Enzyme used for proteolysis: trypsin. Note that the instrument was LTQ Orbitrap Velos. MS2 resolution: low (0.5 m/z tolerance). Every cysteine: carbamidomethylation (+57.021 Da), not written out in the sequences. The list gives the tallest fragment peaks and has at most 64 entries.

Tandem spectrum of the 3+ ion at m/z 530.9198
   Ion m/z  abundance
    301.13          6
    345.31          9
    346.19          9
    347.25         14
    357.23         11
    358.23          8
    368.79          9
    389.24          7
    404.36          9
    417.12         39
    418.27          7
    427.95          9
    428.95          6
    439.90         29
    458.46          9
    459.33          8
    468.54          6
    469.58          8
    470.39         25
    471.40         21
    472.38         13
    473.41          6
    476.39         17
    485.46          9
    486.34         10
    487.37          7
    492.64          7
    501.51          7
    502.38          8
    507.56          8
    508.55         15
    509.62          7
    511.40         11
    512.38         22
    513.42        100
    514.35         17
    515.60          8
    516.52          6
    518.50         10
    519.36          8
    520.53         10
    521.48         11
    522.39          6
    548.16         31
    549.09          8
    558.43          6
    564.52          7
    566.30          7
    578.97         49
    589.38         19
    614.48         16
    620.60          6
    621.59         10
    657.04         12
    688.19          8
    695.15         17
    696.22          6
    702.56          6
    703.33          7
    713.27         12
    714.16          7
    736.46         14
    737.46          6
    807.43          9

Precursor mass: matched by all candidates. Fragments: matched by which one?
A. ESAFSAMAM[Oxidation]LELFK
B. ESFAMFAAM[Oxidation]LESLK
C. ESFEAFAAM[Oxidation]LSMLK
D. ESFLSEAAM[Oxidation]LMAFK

Answer: B
Count of matched b and y ions: 3 for A, 14 for B, 4 for C and 4 for D.

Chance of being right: 99%
Ions assigned: y3 = 347.25, y6^2+ = 368.79, y7^2+ = 404.36, b4-H2O = 417.12, b4-H2O 13C = 418.27, y8^2+ = 439.90, y4 = 476.39, y9^2+ = 513.42, b5-H2O = 548.16, b5-H2O 13C = 549.09, b10^2+ = 558.43, b5 = 566.30, y10^2+ = 578.97, y5 = 589.38, y11^2+ = 614.48, b6 = 713.27, b6 13C = 714.16, y6 = 736.46, y6 13C = 737.46, y7 = 807.43